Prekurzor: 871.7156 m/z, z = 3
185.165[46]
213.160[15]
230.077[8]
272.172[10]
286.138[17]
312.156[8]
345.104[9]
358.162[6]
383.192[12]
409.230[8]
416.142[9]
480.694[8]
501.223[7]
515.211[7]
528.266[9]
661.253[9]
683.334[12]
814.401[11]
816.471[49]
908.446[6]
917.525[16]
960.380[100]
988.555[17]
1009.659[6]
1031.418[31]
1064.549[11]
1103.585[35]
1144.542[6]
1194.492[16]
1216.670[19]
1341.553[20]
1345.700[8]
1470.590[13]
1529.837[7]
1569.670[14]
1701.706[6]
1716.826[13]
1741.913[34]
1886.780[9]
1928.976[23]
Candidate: VINDDAVWMVEFYAPW[+15.9949]C[+57.0215]GHC[+57.0215]K
Confidence: 0.75
Alternatives: VINDDAVWMVEFYAP[+15.9949]WC[+57.0215]GHC[+57.0215]K 0.25
The site of the modification is ambiguous.
Taxon: Nematostella vectensis
Neutral mass: 2612.125 Da
Fragment annotation for the leading candidate: 185.165 is a2 | 213.160 is b2 | 230.077 is internal ND | 286.138 is internal DAV | 345.104 is internal NDD | 416.142 is internal NDDA | 480.694 is y7++ | 501.223 is y4 | 661.253 is y5 | 960.380 is y7 | 1031.418 is y8 | 1194.492 is y9 | 1341.553 is y10 | 1470.590 is y11 | 1569.670 is y12 | 1886.780 is y14

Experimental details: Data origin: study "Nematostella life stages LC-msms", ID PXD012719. organism=Nematostella vectensis. Enzymatic digestion was performed using trypsin. Tandem mass spectra were obtained on Q Exactive. Where isotope peaks gave a fragment's charge, it was converted to its singly charged m/z.